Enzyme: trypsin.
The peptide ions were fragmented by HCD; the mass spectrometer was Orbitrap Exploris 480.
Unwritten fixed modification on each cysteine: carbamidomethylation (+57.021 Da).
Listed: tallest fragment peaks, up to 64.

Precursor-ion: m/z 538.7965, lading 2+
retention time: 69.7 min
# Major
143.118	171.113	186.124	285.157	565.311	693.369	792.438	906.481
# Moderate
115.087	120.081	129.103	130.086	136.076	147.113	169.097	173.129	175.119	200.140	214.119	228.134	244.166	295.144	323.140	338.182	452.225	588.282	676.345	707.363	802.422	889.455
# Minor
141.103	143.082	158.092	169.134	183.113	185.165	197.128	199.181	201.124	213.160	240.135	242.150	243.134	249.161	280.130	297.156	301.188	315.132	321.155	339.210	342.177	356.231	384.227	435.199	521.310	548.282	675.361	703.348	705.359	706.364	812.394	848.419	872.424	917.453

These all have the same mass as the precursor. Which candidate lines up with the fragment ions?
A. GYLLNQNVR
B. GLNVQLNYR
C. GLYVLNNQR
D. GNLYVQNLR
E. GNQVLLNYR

Which one? B, GLNVQLNYR. b and y ions matched: 1 for A, 10 for B, 3 for C, 3 for D and 4 for E.

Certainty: 99%
Peaks accounted for: 143.118 is a2 | 693.369 is y5 | 565.311 is y4 | 906.481 is y7 | 792.438 is y6 | 171.113 is b2 | 285.157 is b3 | 186.124 is int NV-CO | 136.076 is immonium Y | 175.119 is y1 | 452.225 is y3 | 676.345 is y5-NH3 | 200.140 is int LN-CO | 889.455 is y7-NH3 | 228.134 is int LN | 338.182 is y2 | 214.119 is int NV | 384.227 is b4 | 435.199 is y3-NH3 | 356.231 is a4 | 321.155 is y2-NH3 | 242.150 is int QL | 158.092 is y1-NH3 | 342.177 is int NVQ | 548.282 is y4-NH3